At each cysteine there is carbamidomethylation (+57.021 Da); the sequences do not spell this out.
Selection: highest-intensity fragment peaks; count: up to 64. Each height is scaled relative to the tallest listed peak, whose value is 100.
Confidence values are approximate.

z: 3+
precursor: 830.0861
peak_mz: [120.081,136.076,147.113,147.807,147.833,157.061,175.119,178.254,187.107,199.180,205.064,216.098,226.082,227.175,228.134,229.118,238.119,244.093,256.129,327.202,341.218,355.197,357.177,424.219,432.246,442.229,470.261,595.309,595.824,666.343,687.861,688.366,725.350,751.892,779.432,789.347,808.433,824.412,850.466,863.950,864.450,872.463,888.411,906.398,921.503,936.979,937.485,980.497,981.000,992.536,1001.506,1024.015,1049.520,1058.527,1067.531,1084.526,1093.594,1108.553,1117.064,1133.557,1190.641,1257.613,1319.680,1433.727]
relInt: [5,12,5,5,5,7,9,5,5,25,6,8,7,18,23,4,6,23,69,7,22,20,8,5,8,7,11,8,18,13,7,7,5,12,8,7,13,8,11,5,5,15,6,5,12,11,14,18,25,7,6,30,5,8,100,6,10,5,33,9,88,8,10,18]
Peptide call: [+27.9949]-QVVSSSEQLQSCQAEIIELRR, 0.90
Modified residues: formylation on the N-terminus; Formula: C102H174N32O38S; Precursor error: -0.9 ppm; Matched intensity: 58%; Bond coverage: 11 of 20; Precursor neutral mass: 2487.236 Da; Order not fixed by the main ion series: S11-R20
Annotation: y1 = 175.119; y11 2+ = 687.861; y12 2+ = 751.892; y13 2+ = 808.433; y14 2+ = 872.463; y15 2+ = 936.979; y16 2+ = 980.497; y17 2+ = 1024.015; y18 2+ = 1067.531; y19 2+ = 1117.064; b1 = 157.061; b2 = 256.129; b3 = 355.197; b4 = 442.229; y14-NH3 2+ = 863.950; y18-H2O 2+ = 1058.527; y19-NH3 2+ = 1108.553; b2-H2O = 238.119; b4-H2O = 424.219; a2 = 228.134; a3 = 327.202; p-NH3 3+ = 824.412; int(VS) = 187.107; int(II-CO) = 199.180; int(QS) = 216.098; int(II) = 227.175; y11 2+ 13C = 688.366; y14-NH3 2+ 13C = 864.450; y15 2+ 13C = 937.485; y16 2+ 13C = 981.000

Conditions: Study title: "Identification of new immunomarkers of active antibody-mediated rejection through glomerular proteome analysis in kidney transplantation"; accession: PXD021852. Organism: Homo sapiens. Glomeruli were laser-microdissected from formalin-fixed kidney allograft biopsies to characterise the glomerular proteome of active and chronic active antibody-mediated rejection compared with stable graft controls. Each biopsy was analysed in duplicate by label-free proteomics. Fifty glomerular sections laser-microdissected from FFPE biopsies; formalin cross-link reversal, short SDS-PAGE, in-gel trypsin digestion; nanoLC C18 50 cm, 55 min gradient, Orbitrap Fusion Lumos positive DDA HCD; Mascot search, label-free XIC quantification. The proteins were cleaved with trypsin. Mass spectrometer: Orbitrap Fusion Lumos.